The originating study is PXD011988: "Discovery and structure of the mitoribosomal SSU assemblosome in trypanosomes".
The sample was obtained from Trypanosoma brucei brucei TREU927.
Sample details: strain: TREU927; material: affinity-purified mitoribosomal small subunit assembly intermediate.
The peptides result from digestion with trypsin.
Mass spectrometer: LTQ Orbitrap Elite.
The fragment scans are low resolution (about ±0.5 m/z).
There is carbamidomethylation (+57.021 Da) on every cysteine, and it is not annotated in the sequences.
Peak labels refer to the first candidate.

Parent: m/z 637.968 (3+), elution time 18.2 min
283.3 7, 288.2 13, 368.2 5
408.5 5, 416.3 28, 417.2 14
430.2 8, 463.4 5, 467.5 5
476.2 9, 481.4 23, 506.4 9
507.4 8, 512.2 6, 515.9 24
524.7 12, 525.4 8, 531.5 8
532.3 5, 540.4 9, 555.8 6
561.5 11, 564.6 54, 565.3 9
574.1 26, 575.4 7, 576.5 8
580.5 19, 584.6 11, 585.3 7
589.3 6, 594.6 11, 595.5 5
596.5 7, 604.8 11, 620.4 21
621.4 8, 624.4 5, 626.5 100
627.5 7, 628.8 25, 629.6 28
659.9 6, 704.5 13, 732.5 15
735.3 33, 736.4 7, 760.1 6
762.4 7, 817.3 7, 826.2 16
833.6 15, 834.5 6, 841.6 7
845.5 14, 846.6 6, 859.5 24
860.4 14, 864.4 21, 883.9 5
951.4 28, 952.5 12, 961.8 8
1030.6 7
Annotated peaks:
mz,ion
506.4,y4
735.3,y6 +ND
368.2,y6^2+
864.4,y7 +E
951.4,y8 +S
476.2,y8^2+
540.4,y9^2+ +Q
604.8,y10^2+ +E
463.4,b4
576.5,b5 +L
704.5,b6 +Q
833.6,b7 +E
481.4,b8^2+ +Q
589.3,b10^2+ +SE
826.2,b14^2+
1030.6,b9-H2O
515.9,b9-H2O^2+
580.5,b10-H2O^2+
736.4,y6 iso1
834.5,b7 iso1
952.5,y8 iso1
Proposed sequence: LVHLLQEQSENDEDDK - confident
Molecular formula: C79H126N22O33 | Matched intensity: 33% | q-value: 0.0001 | Protein: Methyltransferase (Tb11.02.5100, Q384U7) | Protein positions: 478-493 | Order taken from the database: L1-L4, N11-D12, E13-D14, D15-K16